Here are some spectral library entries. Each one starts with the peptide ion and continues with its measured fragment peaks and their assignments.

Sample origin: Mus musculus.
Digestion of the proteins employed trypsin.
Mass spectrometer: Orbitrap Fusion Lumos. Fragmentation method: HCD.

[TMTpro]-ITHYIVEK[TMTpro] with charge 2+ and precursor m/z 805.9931
110.071[15] imm H, 138.805[9], 144.853[9], 173.149[12], 175.119[44]
178.255[37], 178.265[70], 201.124[11], 210.025[36], 230.171[52]
232.178[26], 234.681[10], 239.113[13] int TH, 305.197[13], 305.214[68] cleaved tag
323.226[19], 326.932[11], 388.288[19], 390.304[56] a1+, 396.239[12]
402.177[28] int THY, 414.216[11] int HYI, 418.299[100] b1+, 434.257[13], 451.320[72] y1+
475.323[15], 519.347[46] b2+, 546.824[11] y6++, 549.376[14], 572.056[18]
580.361[62] y2+, 603.347[27], 628.413[24] a3+, 656.406[71] b3+, 679.431[74] y3+
686.465[13], 724.050[23], 743.380[13], 791.476[29] a4+, 792.517[54] y4+
796.993[11] p-H2O++, 819.469[100] b4+, 838.099[12], 904.556[14] a5+, 932.557[82] b5+
936.497[14], 955.577[49] y5+, 1009.925[14], 1031.625[45] b6+, 1047.992[11]
1092.638[30] y6+, 1130.588[13], 1160.662[16] b7+, 1193.682[37] y7+, 1219.276[11]
1292.884[12], 1381.816[13], 1450.847[68], 1452.861[27], 1453.691[13]
1454.701[32], 1455.866[24], 1456.858[78], 1590.796[13]
Conf.: high, 99%

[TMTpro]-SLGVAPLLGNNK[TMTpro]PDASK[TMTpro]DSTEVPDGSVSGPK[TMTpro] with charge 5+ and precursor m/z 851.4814
159.091[25], 170.060[33], 175.119[7], 178.255[16], 178.265[32]
183.149[12] int PL-CO, 211.144[10] int PL, 213.087[7] int PD, 230.077[8], 230.170[25]
270.109[9] int PDG, 274.690[56] y2++, 303.200[11] y3++, 305.214[16] cleaved tag, 323.225[6]
334.241[12], 339.130[14], 357.141[10] int PDGS, 357.194[6], 362.236[13]
365.706[10], 366.732[9], 388.289[18], 392.246[11] b1+, 415.258[10]
420.241[11], 451.320[66] y1+, 452.266[6], 505.331[7] b2+, 506.290[8]
534.284[22], 548.373[67] y2+, 562.353[22] b3+, 564.404[7], 565.362[10]
605.398[30] y3+, 619.373[8], 633.425[8] a4+, 647.367[18], 661.421[29] b4+
692.426[54] y4+, 704.387[6] y15+++, 730.406[20], 732.459[60] b5+, 748.415[32]
751.867[8], 783.416[6], 801.392[100], 843.489[10], 861.500[27] y6-NH3+
878.530[13] y6+, 887.052[14] b12++, 897.526[6] b18+++, 903.521[21], 942.596[14] b7+
979.472[7], 993.087[6] b14++, 1003.233[22] b21+++, 1016.609[16], 1026.923[8]
1032.603[13], 1036.261[16] b22+++, 1080.517[10], 1240.549[27]
Conf.: high, 98%

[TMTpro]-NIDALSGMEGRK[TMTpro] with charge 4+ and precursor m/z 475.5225
104.053[3] imm M, 136.076[4], 157.134[8], 178.261[12], 229.119[4] int ID
230.170[8], 244.164[12], 252.677[3], 254.150[3], 282.145[3]
285.130[3], 305.215[13] cleaved tag, 324.188[5], 332.725[7] y3++, 376.288[6]
388.288[4], 391.262[6] a1+, 397.247[4] y4++, 404.283[25], 418.255[7]
419.258[92] b1+, 447.325[5], 451.320[12] y1+, 462.768[7] y5++, 491.278[33] y6++
504.347[10] a2+, 525.790[3] y7-H2O++, 526.283[3] y7-NH3++, 531.340[3], 532.342[36] b2+
534.294[5], 534.794[100] y7++, 549.245[3], 579.381[4], 582.329[3] y8-H2O++
591.336[26] y8++, 618.267[3], 626.855[20] y9++, 636.277[10], 646.364[4]
647.369[72] b3+, 684.367[8] y10++, 690.410[6] a4+, 717.406[3], 718.407[54] b4+
776.461[3] y4-NH3+, 824.419[4], 825.427[4], 826.434[5], 839.418[3]
894.428[4], 896.436[4], 908.444[4], 910.458[4], 911.455[13]
912.456[15], 913.464[25], 1024.538[4], 1025.543[5], 1026.550[6]
1095.572[3], 1096.577[5], 1097.583[6], 1212.613[3]
Conf.: high, 99%

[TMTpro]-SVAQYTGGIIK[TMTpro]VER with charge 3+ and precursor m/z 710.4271
136.076[14] imm Y, 175.119[22] y1+, 178.256[5], 178.266[4], 230.170[17]
281.680[4], 304.162[3] y2+, 305.215[10] cleaved tag, 388.288[5], 392.247[14] b1+
403.230[5] y3+, 451.320[4], 463.320[4] a2+, 491.315[18] b2+, 562.352[18] b3+
588.376[4] y8++, 592.326[3], 638.900[4] y9++, 662.419[3] a4+, 664.852[3]
671.812[3], 690.412[28] b4+, 691.405[4], 704.424[5] p-H2O+++, 720.431[4] y10++
784.462[5] y11++, 818.509[4] y4-NH3+, 819.980[11] y12++, 835.534[6] y4+, 853.476[8] b5+
869.513[6] y13++, 881.397[3], 913.029[5], 919.516[3], 931.602[3]
948.619[8] y5+, 950.550[10], 954.527[4] b6+, 977.061[3], 977.562[5]
978.066[15], 985.066[23], 986.571[69], 987.072[100], 1000.569[4]
1001.070[5], 1068.565[6] b8+, 1118.731[5] y7+, 1175.744[20] y8+, 1181.652[5] b9+
1276.791[22] y9+, 1283.752[3], 1439.856[16] y10+, 1482.829[3], 1567.918[8] y11+
1638.955[9] y12+, 1743.963[3], 1797.990[3], 1808.990[6], 1813.010[3]
1815.010[15], 1817.014[18], 1821.021[5], 1844.998[3]
Conf.: high, 99%